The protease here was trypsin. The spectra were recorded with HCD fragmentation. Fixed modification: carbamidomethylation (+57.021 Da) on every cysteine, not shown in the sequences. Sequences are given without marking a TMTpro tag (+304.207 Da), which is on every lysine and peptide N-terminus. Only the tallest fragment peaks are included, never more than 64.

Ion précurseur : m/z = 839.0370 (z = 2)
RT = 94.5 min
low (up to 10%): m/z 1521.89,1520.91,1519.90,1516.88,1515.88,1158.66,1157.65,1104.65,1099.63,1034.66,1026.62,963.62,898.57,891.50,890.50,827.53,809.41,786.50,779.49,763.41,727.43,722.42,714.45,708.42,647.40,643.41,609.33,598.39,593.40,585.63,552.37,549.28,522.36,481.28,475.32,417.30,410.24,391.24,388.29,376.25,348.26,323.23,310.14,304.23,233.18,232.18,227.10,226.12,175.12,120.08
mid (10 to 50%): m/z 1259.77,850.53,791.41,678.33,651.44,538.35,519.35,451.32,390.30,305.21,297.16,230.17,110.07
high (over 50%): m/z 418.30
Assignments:
451.32 → y1 +K
538.35 → y2 +S
651.44 → y3 +L
779.49 → y4 +Q
850.53 → y5 +A
963.62 → y6 +I
1034.66 → y7 +A
1259.77 → y9 +PQ
418.30 → b1 +I
643.41 → b3 +PQ
714.45 → b4 +A
827.53 → b5 +I
898.57 → b6 +A
1026.62 → b7 +Q
390.30 → a1
226.12 → internal-PQ
297.16 → internal-PQA
410.24 → internal-PQAI
481.28 → internal-PQAIA
609.33 → internal-PQAIAQ
305.21 → cleaved tag
Shortlist: {"IPQAIAQLSK": 0.99}
Modified residues: only the fixed ones
Molecular formula: C64[13C]14H135N15[15N]4O20
Monoisotopic mass: 1676.0482 Da
Error: +6.7 ppm
Explained intensity: 59%
Bonds covered: 8 of 9
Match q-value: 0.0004
Organism: Homo sapiens
Measured neutral mass: 1676.059 Da
Order not shown by the fragments: P2-Q3